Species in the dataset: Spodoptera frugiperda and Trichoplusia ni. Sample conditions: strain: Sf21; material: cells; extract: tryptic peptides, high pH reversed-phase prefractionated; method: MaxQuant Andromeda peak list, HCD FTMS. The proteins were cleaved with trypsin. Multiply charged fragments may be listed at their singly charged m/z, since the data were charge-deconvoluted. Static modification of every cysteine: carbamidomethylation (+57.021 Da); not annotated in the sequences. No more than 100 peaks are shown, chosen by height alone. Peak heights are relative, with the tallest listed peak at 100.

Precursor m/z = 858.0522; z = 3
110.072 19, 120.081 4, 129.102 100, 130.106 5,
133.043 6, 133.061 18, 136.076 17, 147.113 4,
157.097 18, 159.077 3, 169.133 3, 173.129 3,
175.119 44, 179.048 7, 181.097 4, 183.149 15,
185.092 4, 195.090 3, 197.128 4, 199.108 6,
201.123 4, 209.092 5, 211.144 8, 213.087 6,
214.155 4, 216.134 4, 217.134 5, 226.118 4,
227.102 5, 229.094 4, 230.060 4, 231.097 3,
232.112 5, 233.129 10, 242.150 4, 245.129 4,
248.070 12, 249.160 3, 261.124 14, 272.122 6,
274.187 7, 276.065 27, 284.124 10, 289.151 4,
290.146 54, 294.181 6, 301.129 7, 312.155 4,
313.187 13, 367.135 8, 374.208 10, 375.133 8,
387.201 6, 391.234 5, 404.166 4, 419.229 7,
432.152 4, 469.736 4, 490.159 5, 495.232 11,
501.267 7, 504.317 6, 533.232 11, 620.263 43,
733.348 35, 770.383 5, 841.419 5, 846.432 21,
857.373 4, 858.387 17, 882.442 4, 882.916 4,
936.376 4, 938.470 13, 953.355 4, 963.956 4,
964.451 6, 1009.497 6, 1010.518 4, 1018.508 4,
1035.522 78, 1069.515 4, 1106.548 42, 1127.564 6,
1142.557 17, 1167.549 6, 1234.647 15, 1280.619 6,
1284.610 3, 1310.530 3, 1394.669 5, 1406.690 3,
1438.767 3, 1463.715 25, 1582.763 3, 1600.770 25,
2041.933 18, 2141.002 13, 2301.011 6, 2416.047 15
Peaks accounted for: 175.119 (y1 +R) | 290.146 (y2 +D) | 533.232 (y5 +GAD) | 620.263 (y6 +S) | 733.348 (y7 +I) | 846.432 (y8 +L) | 1009.497 (y9 +Y) | 1106.548 (y10 +P) | 1234.647 (y11 +K) | 1406.690 (y13 +GD) | 1463.715 (y14 +G) | 1600.770 (y15 +H) | 963.956 (y17(2+) +YY) | 2041.933 (y18 +D) | 2141.002 (y19 +V) | 2301.011 (y20 +C) | 2416.047 (y21 +N(+0.98)) | 157.097 (b2 +GV) | 272.122 (b3 +N(+0.98)) | 432.152 (b4 +C) | 1582.763 (y15-H2O) | 129.102 (a2) | 173.129 (int IS-CO) | 201.123 (int IS) | 233.129 (int PY-CO) | 248.070 (int N(+0.98)C-CO) | 261.124 (int PY) | 276.065 (int N(+0.98)C) | 301.129 (int YH) | 367.135 (int HGGD) | 374.208 (int PYL) | 375.133 (int VN(+0.98)C) | 490.159 (int N(+0.98)CVD) | 110.072 (imm H) | 133.043 (imm C(cam)) | 136.076 (imm Y) | 130.106 (a2 iso1) | 964.451 (y17(2+) iso1)
Sequence: GVN(+0.98)CVDYYHGGDKPYLISGADDR
Confidence: 0.99
Bond coverage: 17 of 22 | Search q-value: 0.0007 | Residues the ladder does not order: G1-V2, G11-D12, G19-D21